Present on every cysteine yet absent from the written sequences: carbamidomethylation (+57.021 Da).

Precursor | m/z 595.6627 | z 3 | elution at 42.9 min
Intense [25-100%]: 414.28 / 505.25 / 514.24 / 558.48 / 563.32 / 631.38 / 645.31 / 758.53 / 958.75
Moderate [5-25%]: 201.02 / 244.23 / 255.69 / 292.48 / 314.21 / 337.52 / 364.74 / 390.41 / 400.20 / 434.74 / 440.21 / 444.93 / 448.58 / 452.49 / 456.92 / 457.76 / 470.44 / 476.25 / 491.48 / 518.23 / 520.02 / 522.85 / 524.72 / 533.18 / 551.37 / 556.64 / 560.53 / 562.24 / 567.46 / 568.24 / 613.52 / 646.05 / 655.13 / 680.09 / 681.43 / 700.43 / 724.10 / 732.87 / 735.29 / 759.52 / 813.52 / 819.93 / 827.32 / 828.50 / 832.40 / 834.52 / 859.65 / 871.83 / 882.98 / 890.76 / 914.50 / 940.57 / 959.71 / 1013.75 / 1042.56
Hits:
- VRCSQPVSILSPNSLK - secure, 99%
PTMs: only the fixed ones; Molecular formula: C76H133N23O24S; Theoretical neutral mass: 1783.9615 Da; Precursor mass error: +2.7 ppm; Matched intensity: 51%; Backbone bonds with an ion: 8 of 15; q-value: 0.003; Residues the ladder does not order: V1-Q5, P12-L15
Peaks accounted for:
b6^2 364.74
b7^2 414.28
b8^2 457.76
b9-H2O^2 505.25
b9^2 514.24
y5 558.48
b5 631.38
y6 645.31
a6 700.43
y7 758.53
y7 13C 759.52
b15^2 819.93
b7 827.32
b7 13C 828.50
y15-H2O^2 834.52
b8 914.50
y9 958.75
y9 13C 959.71

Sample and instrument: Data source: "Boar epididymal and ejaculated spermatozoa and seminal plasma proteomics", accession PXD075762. Sample organism: Sus scrofa domesticus. Cleaved with trypsin. Fragment spectra were generated by CID and measured on LTQ Orbitrap Velos. The fragment scans are low resolution (about ±0.5 m/z).